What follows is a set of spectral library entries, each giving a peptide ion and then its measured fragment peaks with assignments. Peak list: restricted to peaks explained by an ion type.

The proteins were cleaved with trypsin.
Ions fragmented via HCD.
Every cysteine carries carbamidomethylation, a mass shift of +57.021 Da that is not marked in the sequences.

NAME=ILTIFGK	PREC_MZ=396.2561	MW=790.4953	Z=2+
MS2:
m/z 84.081 I 9 [imm(K-17)]
m/z 86.097 I 100 [imm(L/I)]
m/z 120.081 I 9 [imm(F)]
m/z 129.103 I 13 [y1-18]
m/z 130.087 I 7 [y1-17]
m/z 147.113 I 11 [y1]
m/z 187.145 I 4 [int. LT-28]
m/z 199.180 I 33 [a2]
m/z 204.135 I 12 [y2]
m/z 215.139 I 6 [int. LT]
m/z 227.175 I 4 [b2]
m/z 351.205 I 28 [y3]
m/z 464.292 I 6 [y4]
m/z 565.334 I 23 [y5]
m/z 678.422 I 6 [y6]
How sure: secure, 98%

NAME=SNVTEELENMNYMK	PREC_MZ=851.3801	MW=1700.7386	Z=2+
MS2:
m/z 185.056 I 11 [b2-17]
m/z 202.083 I 100 [b2]
m/z 231.098 I 7 [int. TE]
m/z 244.094 I 6 [int. EN]
m/z 246.091 I 4 [int. NM]
m/z 278.153 I 9 [y2]
m/z 301.151 I 16 [b3]
m/z 357.180 I 7 [int. LEN]
m/z 360.143 I 7 [int. TEE]
m/z 384.187 I 9 [b4-18]
m/z 402.198 I 7 [b4]
m/z 409.158 I 4 [int. MNY]
m/z 441.220 I 10 [y3]
m/z 514.222 I 4 [b5-17]
m/z 555.261 I 11 [y4]
m/z 686.302 I 9 [y5]
m/z 800.346 I 16 [y6]
m/z 929.390 I 20 [y7]
m/z 1042.472 I 15 [y8]
m/z 1153.496 I 6 [y9-18]
m/z 1171.516 I 17 [y9]
m/z 1300.556 I 10 [y10]
m/z 1301.565 I 10 [y10 M+1]
How sure: secure, 99%